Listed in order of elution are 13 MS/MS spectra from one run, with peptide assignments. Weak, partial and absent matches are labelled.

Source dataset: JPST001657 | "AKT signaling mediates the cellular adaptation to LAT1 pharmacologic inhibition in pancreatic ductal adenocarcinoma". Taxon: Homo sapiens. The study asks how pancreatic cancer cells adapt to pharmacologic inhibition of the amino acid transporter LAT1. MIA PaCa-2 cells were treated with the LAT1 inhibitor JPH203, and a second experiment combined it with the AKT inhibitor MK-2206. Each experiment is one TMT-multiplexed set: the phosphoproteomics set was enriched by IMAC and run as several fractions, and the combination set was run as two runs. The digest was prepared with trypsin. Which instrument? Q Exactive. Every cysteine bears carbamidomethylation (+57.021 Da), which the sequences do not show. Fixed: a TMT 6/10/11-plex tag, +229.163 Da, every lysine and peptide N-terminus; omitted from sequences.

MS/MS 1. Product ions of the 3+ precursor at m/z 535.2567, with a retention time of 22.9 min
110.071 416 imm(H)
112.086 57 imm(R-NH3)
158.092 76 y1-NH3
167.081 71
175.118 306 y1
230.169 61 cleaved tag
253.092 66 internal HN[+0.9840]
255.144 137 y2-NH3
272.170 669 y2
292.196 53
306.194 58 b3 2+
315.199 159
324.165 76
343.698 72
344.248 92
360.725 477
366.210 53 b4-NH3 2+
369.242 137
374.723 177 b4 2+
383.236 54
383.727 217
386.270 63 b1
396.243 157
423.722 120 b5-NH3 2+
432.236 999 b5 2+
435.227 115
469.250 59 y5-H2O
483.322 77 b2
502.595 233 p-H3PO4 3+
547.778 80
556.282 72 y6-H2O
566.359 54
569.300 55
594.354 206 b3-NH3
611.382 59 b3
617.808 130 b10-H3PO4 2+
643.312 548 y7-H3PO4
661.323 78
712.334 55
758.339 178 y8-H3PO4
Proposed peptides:
1) RPQHN[+0.9840]S[+79.9663]SGASPR - favoured, 75%
2) RPQHNSSGAS[+79.9663]PR isolated at M+1 - outside chance, 10%
3) anything else - outside chance, 15%

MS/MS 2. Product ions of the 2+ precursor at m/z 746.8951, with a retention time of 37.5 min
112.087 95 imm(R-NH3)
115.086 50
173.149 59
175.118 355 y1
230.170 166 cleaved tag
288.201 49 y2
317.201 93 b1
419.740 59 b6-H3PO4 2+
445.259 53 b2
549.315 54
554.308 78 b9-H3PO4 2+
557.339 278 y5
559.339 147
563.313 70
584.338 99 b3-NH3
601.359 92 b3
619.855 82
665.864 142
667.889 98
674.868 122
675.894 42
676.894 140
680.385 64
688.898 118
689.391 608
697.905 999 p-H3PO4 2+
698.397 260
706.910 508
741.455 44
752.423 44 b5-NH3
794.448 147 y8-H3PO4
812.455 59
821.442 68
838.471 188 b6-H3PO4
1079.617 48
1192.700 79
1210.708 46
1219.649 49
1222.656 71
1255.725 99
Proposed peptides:
1) SQRPAS[+79.9663]PTAIR - secure, 99%
Modifications: phosphorylation on S6

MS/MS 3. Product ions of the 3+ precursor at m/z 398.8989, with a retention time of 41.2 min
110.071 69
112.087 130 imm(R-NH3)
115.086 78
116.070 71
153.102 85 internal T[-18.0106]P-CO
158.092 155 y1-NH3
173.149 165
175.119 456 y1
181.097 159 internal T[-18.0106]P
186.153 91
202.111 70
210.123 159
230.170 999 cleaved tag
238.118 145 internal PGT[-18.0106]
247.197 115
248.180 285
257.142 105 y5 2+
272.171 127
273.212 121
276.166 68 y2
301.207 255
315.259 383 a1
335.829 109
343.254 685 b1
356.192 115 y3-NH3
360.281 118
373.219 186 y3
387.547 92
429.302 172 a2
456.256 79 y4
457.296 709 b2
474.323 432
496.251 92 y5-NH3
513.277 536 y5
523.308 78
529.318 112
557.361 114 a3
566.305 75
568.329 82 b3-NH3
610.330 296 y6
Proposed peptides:
1) LNQPGT[-18.0106]PTR - probable, 90%
Modifications: dehydration on T6

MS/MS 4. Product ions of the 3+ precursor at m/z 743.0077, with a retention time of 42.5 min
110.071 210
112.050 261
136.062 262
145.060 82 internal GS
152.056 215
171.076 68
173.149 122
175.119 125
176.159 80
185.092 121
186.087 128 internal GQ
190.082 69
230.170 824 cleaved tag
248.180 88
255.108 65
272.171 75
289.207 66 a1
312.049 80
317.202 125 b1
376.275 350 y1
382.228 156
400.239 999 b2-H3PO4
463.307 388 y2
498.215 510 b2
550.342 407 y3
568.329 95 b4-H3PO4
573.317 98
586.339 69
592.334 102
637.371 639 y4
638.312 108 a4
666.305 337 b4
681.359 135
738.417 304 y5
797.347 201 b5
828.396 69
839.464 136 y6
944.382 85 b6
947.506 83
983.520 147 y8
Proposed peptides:
1) ST[+79.9663]PAMM[+15.9949]N[+0.9840]GQGSTTSSSK - uncertain, 50%
2) ST[+79.9663]PAMM[+15.9949]NGQGSTTSSSK isolated at M+1 - outside chance, 35%
3) anything else - outside chance, 15%

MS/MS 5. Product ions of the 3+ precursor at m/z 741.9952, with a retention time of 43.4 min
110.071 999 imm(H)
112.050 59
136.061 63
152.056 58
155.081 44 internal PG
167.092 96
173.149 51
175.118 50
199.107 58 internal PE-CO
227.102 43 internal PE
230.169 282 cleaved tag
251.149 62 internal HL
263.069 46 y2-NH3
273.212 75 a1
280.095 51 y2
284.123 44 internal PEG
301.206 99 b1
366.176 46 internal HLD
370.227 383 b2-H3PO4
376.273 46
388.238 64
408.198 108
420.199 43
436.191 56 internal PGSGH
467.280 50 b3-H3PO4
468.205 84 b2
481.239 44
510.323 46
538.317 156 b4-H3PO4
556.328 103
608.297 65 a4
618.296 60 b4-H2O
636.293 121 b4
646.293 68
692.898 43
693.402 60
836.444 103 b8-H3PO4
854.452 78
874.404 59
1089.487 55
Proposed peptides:
1) AS[+79.9663]PAPGSGHPEGPGAHLDM[+15.9949]N - probable, 90%
Modifications: phosphorylation on S2 and oxidation on M19

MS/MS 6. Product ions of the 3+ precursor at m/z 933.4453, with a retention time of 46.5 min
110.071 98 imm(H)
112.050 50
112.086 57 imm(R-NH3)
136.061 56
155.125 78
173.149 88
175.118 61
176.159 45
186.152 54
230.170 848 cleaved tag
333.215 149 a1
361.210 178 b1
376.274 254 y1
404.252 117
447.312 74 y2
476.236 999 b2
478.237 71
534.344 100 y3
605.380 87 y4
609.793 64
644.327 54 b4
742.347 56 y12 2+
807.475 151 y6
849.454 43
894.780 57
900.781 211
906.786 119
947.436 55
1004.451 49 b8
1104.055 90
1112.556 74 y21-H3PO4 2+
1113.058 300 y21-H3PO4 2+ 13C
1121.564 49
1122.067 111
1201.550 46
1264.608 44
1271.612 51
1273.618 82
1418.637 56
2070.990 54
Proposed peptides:
1) MDPASSGEGRPVS[+79.9663]GHTDTTASAK isolated at M+1 - uncertain, 40%
2) MDPASSGEGRPVSGHT[+79.9663]DTTASAK isolated at M+1 - outside chance, 35%
3) MDPAS[+79.9663]SGEGRPVSGHTDTTASAK isolated at M+1 - outside chance, 5%
4) anything else - outside chance, 20%

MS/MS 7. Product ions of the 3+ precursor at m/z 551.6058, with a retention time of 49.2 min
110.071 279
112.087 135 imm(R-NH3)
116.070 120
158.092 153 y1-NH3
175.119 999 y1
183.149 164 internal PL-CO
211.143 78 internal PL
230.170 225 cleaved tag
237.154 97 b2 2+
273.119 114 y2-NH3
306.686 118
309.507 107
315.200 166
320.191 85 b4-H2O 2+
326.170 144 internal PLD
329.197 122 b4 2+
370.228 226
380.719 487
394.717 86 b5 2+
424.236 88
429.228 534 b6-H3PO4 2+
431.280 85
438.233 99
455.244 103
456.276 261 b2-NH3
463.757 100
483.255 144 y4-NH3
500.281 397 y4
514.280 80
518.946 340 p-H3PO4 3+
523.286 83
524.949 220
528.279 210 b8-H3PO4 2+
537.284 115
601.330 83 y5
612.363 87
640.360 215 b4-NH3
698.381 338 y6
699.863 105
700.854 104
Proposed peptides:
1) SRPSMS[+79.9663]PTPLDR - secure, 98%
Modifications: phosphorylation on S6

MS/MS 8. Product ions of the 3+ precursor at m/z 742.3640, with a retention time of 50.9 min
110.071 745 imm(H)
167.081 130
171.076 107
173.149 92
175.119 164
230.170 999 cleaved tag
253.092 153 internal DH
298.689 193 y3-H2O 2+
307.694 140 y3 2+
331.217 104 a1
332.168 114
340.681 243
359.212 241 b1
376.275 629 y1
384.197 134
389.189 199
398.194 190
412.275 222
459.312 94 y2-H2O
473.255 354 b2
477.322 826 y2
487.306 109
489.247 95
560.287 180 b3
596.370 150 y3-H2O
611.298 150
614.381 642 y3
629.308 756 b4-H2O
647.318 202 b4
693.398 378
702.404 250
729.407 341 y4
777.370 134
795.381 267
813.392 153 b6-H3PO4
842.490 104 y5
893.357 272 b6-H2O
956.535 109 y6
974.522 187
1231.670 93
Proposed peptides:
1) ENSSPS[+79.9663]VTSANLDHTK - uncertain, 45%
2) ENSS[+79.9663]PSVTSANLDHTK - outside chance, 30%
3) ENSSPSVT[+79.9663]SANLDHTK - outside chance, 15%
4) ENSSPSVTS[+79.9663]ANLDHTK - outside chance, 10%

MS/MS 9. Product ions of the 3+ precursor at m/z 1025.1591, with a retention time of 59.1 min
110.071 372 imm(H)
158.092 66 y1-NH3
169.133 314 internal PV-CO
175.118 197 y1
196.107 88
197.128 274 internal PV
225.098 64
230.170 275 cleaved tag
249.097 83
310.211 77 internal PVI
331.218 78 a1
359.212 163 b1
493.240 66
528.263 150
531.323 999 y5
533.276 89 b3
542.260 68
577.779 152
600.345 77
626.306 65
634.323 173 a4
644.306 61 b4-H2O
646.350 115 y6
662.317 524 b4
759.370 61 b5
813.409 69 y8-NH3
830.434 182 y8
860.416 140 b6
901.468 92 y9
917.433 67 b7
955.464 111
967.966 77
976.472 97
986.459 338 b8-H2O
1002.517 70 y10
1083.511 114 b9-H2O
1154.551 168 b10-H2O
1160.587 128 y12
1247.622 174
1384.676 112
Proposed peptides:
1) ESSEPTGSPAPVIQHS[+79.9663]SATAPSN[+0.9840]GLSVR - probable, 90%
Modifications: phosphorylation on S16 and deamidation on N23

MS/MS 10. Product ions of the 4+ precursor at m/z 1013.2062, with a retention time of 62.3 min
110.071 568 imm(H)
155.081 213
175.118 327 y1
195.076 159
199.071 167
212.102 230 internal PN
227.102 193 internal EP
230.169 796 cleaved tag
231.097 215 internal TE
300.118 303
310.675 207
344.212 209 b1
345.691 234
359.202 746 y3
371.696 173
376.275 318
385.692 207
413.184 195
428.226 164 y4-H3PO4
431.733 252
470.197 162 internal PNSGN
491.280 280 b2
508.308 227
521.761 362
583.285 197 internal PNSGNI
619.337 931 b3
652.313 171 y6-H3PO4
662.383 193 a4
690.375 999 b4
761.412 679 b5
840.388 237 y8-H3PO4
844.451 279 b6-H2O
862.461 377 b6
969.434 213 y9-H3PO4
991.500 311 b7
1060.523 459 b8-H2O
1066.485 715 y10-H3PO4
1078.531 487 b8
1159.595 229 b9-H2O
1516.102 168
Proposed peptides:
1) NFQAATESVPNSGNIHNGSLEQTEEPETSSHS[+79.9663]PSR isolated at M+2 - favoured, 80%
2) NFQAATESVPNSGNIHNGSLEQTEEPETSS[+79.9663]HSPSR isolated at M+2 - outside chance, 5%
3) anything else - outside chance, 15%

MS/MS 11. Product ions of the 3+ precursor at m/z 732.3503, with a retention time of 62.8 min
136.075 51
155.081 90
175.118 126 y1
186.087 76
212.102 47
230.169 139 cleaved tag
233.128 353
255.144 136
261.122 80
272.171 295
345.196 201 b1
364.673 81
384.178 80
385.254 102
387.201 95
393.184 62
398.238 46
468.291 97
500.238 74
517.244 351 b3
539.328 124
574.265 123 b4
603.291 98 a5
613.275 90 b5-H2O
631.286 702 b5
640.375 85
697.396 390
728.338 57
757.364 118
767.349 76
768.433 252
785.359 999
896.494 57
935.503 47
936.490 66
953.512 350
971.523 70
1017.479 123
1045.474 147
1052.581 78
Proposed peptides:
1) DGDGGRRDVPGT[+79.9663]LMEPGR isolated at M+1 - uncertain, 45%
2) DGDGGRRDVPGT[+79.9663]LMEGPR isolated at M+1 - outside chance, 10%
3) anything else - uncertain, 45%

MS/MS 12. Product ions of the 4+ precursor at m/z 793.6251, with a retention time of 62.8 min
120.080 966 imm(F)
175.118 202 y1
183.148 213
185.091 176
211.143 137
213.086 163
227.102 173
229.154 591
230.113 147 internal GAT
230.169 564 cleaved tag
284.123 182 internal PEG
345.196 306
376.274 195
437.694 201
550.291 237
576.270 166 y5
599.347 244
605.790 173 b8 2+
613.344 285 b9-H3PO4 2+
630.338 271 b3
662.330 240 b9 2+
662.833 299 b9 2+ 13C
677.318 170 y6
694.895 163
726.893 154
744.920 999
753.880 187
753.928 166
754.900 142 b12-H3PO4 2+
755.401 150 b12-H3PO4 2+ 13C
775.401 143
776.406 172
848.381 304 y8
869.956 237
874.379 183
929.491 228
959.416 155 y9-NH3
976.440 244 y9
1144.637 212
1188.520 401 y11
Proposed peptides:
1) REDS[+79.9663]RGSLIPEGATGFPDQGNTGENTR isolated at M+1 - uncertain, 45%
2) REDSRGS[+79.9663]LIPEGATGFPDQGNTGENTR isolated at M+1 - uncertain, 45%

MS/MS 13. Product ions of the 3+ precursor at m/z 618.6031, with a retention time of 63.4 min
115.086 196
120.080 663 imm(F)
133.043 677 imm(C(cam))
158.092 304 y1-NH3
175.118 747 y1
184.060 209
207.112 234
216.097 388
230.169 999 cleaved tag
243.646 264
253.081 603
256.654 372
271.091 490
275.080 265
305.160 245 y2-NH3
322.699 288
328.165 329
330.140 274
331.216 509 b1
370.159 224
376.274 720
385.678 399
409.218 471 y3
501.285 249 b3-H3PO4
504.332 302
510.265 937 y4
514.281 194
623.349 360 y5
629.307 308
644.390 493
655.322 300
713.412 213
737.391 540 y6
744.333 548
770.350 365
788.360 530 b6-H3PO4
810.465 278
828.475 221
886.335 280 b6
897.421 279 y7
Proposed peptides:
1) TTS[+79.9663]GDDACNLTSFR - uncertain, 55%
2) TT[+79.9663]SGDDACNLTSFR - uncertain, 40%